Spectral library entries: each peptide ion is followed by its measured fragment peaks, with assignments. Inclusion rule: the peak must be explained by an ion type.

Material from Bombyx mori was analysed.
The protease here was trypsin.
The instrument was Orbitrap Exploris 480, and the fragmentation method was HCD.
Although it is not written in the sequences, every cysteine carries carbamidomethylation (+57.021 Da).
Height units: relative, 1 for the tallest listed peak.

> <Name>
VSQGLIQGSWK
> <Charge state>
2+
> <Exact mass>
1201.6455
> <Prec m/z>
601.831
|m/z (Th)|RelativeIntensity|annotation|
|---:|---:|---:|
|129.103|0.637|y1-H2O|
|130.087|0.240|y1-NH3|
|147.114|0.471|y1|
|159.093|0.211|immonium W|
|159.114|0.406|a2|
|186.089|0.148|int. QG|
|187.109|0.228|b2|
|216.099|0.288|int. SQ|
|273.121|0.260|int. SQG|
|294.150|0.217|y5-H2O(2+)|
|299.174|0.134|int. QGL|
|333.196|0.266|y2|
|420.225|0.177|y3|
|477.249|0.557|y4|
|499.778|0.248|y9-H2O(2+)|
|587.297|0.147|y5-H2O|
|588.284|0.379|y5-NH3|
|605.309|0.511|y5|
|718.393|0.636|y6|
|831.478|0.191|y7|
|888.502|1.000|y8|
|999.534|0.219|y9-NH3|
|1016.561|0.119|y9|
|1103.592|0.232|y10|
Confidence: high

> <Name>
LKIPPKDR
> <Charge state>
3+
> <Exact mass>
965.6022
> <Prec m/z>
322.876
|m/z (Th)|RelativeIntensity|annotation|
|---:|---:|---:|
|112.088|0.109|immonium R-NH3|
|158.093|0.171|y1-NH3|
|175.120|1.000|y1|
|258.155|0.066|y4(2+)|
|272.137|0.082|y2-H2O|
|306.679|0.344|y5(2+)|
|418.249|0.138|y3|
|515.298|0.260|y4|
|612.349|0.305|y5|
Confidence: fairly high

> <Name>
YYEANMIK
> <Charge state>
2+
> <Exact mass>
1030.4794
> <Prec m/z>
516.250
|m/z (Th)|RelativeIntensity|annotation|
|---:|---:|---:|
|129.103|0.154|y1-H2O|
|130.087|0.077|y1-NH3|
|136.077|1.000|immonium Y|
|147.114|0.119|y1|
|260.199|0.038|y2|
|297.121|0.035|int. EAN-H2O|
|299.141|0.195|a2|
|315.132|0.089|int. EAN|
|317.130|0.033|int. ANM|
|391.242|0.027|y3|
|446.172|0.041|int. EANM|
|576.323|0.052|y5|
|705.364|0.121|y6|
|868.431|0.060|y7|
Confidence: high

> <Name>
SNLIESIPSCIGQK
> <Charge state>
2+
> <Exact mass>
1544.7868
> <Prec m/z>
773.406
|m/z (Th)|RelativeIntensity|annotation|
|---:|---:|---:|
|185.056|0.046|b2-NH3|
|199.182|0.091|int. LI-CO|
|201.125|0.036|int. SI|
|202.084|0.816|b2|
|227.176|0.048|int. LI|
|287.174|0.048|a3|
|315.168|0.612|b3|
|327.114|0.040|int. PSC-H2O|
|332.195|0.140|y3|
|345.125|0.063|int. PSC|
|428.253|0.098|b4|
|445.279|0.069|y4|
|458.210|0.078|int. IPSC|
|605.312|0.065|y5|
|626.319|0.046|b6-H2O|
|643.292|0.067|int. PSCIGQ|
|692.341|0.050|y6|
|771.385|0.042|y7-H2O|
|789.397|1.000|y7|
|902.480|0.090|y8|
|989.515|0.182|y9|
|1118.560|0.260|y10|
|1231.652|0.098|y11|
Confidence: high

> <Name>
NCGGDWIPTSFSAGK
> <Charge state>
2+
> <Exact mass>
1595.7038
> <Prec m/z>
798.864
|m/z (Th)|RelativeIntensity|annotation|
|---:|---:|---:|
|159.093|0.276|immonium W|
|204.135|0.143|y2|
|247.088|0.103|a2|
|258.055|0.079|b2-NH3|
|275.082|0.371|b2|
|275.173|0.108|y3|
|332.104|0.053|b3|
|362.206|0.236|y4|
|390.110|0.093|int. CGGD|
|487.128|0.056|b5-NH3|
|504.152|0.078|b5|
|509.278|0.078|y5|
|596.308|0.126|y6|
|794.410|1.000|y8|
|907.495|0.123|y9|
Confidence: high

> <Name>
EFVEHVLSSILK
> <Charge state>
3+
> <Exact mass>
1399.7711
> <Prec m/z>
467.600
|m/z (Th)|RelativeIntensity|annotation|
|---:|---:|---:|
|147.114|1.000|y1|
|201.125|0.287|int. LS|
|209.142|0.227|int. HV-CO|
|237.137|0.204|int. HV|
|242.188|0.145|y2-H2O|
|249.099|0.483|int. EH-H2O|
|249.126|0.410|a2|
|259.108|0.245|b2-H2O|
|260.198|0.691|y2|
|267.111|0.523|int. EH|
|270.147|0.338|int. LSS-H2O|
|288.158|0.243|int. LSS|
|348.170|0.288|int. VEH-H2O|
|366.179|0.768|int. VEH|
|448.785|0.429|y8(2+)|
|460.318|0.189|y4|
|465.250|0.201|int. VEHV|
|504.303|0.205|y9-H2O(2+)|
|547.349|0.548|y5|
|562.841|0.151|y10(2+)|
|624.280|0.406|b5-H2O|
|660.435|0.779|y6|
|723.349|0.191|b6-H2O|
|759.502|0.562|y7|
|896.558|0.161|y8|
Confidence: high